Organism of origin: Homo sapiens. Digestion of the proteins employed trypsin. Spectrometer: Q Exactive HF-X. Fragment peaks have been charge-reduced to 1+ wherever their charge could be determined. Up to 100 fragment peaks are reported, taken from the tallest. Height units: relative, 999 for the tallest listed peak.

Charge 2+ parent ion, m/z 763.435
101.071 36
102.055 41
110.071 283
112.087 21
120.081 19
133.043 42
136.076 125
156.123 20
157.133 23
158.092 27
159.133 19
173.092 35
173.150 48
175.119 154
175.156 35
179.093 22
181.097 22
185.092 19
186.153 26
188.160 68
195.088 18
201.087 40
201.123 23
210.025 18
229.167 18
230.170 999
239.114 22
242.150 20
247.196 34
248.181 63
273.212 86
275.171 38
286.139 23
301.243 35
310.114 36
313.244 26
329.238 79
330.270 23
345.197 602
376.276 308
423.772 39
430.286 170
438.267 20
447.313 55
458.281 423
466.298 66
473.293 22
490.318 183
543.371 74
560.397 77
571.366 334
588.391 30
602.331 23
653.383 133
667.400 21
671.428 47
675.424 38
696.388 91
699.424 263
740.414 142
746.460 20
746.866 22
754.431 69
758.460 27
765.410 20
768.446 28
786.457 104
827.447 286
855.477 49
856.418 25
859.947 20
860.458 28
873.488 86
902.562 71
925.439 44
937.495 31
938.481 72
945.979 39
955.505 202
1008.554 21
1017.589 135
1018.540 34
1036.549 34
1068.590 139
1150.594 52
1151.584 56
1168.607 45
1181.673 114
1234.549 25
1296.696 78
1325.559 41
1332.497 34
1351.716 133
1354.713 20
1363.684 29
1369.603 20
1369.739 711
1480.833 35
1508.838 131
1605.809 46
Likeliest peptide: (tmt)-DLLQSSYNK(tmt)
P(correct): 0.99
PTMs: a TMT 6/10/11-plex tag on the N-terminus and a TMT 6/10/11-plex tag on K9
Elemental formula: C62[13C]8H114N14[15N]2O21
Monoisotopic mass: 1524.8554 Da
Explained intensity: 58%
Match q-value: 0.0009
Protein match: Small ribosomal subunit protein mS29 (DAP3, P51398)
Protein positions: 167-175
Order taken from the database: none
Identified fragments:
| m/z | ion |
|---|---|
| 230.170 | whole tag |
| 345.197 | b1 |
| 458.281 | b2 |
| 571.366 | b3 |
| 376.276 | y1 |
| 827.447 | y5 |
| 699.424 | b4 |
| 955.505 | y6 |
| 490.318 | y2 |
| 430.286 | a2 |
| 740.414 | y4 |
| 1068.590 | y7 |
| 653.383 | y3 |
| 136.076 | Imm-Y |
| 1181.673 | y8 |
| 786.457 | b5 |
| 873.488 | b6 |
| 543.371 | a3 |
| 938.481 | y6-NH3 |
| 754.431 | prec-H2O 2+ |
| 1150.594 | b8 |
| 855.477 | b6-H2O |
| 671.428 | a4 |
| 101.071 | Imm-Q |
| 1018.540 | b7-H2O |
| 1036.549 | b7 |
| 937.495 | y6-H2O |
| 768.446 | b5-H2O |
| 758.460 | a5 |
| 473.293 | y2-NH3 |
| 1008.554 | a7 |
| 242.150 | LQ internal |